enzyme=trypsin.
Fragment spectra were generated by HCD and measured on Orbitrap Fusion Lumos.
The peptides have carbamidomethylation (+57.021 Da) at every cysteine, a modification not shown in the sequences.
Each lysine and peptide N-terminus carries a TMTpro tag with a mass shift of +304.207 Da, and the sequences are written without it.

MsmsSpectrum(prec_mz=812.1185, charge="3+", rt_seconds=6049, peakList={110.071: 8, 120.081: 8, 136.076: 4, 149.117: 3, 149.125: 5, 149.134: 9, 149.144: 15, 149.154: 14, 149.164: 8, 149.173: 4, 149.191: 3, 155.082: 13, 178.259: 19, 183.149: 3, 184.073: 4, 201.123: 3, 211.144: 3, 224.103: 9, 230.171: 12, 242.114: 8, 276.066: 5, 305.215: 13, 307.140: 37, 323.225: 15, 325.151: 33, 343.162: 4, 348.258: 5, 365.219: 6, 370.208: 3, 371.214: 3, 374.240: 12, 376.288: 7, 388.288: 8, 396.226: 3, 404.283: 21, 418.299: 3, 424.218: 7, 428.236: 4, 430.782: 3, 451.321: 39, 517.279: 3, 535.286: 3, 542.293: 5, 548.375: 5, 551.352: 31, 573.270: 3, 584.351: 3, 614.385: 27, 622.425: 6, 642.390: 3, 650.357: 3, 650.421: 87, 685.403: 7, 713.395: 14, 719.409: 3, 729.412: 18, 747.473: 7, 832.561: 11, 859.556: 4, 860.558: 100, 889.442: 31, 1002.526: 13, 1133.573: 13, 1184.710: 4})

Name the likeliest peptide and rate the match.
VFVPLPGSTVMLCDYK
ID confidence: high
Competing matches: nothing close

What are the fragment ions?
860.56 [b5], 650.42 [b3], 451.32 [y1], 551.35 [b2], 889.44 [y4], 614.39 [y2], 404.28 [b1], 729.41 [y3], 305.22 [cleaved tag], 1002.53 [y5], 1133.57 [y6], 155.08 [int(PG)], 832.56 [a5], 224.10 [int(PGS-H2O)], 242.11 [int(PGS)], 120.08 [Imm-F], 747.47 [b4], 376.29 [a1], 622.43 [a3], 365.22 [int(PLPG)], 276.07 [int(CD)], 136.08 [Imm-Y], 1184.71 [b9-H2O], 343.16 [int(PGST)], 183.15 [int(PL-CO)], 201.12 [int(TV)], 211.14 [int(PL)], 573.27 [int(PGSTVM)]

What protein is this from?
Protein odr-4 homolog (Odr4, Q4PJX1), residues 340 to 355.

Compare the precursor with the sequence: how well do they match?
The m/z should be 812.1172 in theory, so the error is +1.6 ppm.